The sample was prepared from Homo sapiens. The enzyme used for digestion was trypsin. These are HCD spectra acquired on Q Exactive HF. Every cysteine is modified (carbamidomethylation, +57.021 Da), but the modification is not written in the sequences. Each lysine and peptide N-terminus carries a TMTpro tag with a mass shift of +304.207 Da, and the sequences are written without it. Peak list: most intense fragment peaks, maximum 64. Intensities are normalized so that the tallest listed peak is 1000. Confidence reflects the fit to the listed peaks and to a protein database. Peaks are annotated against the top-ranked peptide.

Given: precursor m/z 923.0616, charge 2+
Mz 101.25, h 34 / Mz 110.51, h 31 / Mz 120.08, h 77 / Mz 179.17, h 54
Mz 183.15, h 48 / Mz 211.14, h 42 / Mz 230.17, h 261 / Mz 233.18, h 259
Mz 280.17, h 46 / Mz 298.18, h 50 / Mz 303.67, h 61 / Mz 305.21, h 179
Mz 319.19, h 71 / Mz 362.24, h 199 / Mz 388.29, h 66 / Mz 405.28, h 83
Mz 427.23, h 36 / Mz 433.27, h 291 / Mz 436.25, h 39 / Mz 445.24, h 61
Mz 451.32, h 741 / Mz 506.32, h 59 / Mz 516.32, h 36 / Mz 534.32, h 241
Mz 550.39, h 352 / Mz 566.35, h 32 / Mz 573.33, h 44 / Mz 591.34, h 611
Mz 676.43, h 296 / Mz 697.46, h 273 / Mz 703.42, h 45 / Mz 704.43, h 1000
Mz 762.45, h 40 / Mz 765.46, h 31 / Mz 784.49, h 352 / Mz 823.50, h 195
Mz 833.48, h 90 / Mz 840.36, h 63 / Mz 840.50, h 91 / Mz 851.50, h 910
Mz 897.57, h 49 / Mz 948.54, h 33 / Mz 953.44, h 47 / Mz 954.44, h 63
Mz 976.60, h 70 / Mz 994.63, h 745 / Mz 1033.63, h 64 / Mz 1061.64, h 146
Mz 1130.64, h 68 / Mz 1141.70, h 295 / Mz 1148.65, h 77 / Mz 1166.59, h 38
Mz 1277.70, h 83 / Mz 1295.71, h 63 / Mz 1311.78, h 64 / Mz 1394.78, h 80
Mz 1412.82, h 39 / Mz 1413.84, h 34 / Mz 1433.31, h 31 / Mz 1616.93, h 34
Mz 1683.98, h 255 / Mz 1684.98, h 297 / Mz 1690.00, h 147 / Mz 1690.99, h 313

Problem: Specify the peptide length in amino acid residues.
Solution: 12 residues in total.

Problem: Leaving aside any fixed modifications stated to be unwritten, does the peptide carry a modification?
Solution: Negative.

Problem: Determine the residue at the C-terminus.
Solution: Lysine, i.e. K.

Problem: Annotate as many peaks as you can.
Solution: 451.32 [y1], 550.39 [y2], 697.46 [y3], 784.49 [y4], 897.57 [y5], 994.63 [y6], 1141.70 [y7], 362.24 [b1], 433.27 [b2], 534.32 [b3], 591.34 [b4], 704.43 [b5], 851.50 [b6], 948.54 [b7], 1061.64 [b8], 516.32 [b3-H2O], 573.33 [b4-H2O], 833.48 [b6-H2O], 405.28 [a2], 506.32 [a3], 676.43 [a5], 823.50 [a6], 183.15 [PL-CO internal], 211.14 [PL internal], 280.17 [PLS-H2O internal], 298.18 [PLS internal], 445.24 [FPLS internal], 120.08 [immonium F], 305.21 [cleaved tag]

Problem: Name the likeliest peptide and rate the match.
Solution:
  GATGIFPLSFVK (confidence 99%)

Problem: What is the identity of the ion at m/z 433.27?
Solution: The annotation at m/z 433.27 is b2, which stands for the first 2 residues (GA), charge 1+.

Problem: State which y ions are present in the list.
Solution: y1, y2, y3, y4, y5, y6 and y7.

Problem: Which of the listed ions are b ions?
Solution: b1, b2, b3, b4, b5, b6, b7 and b8.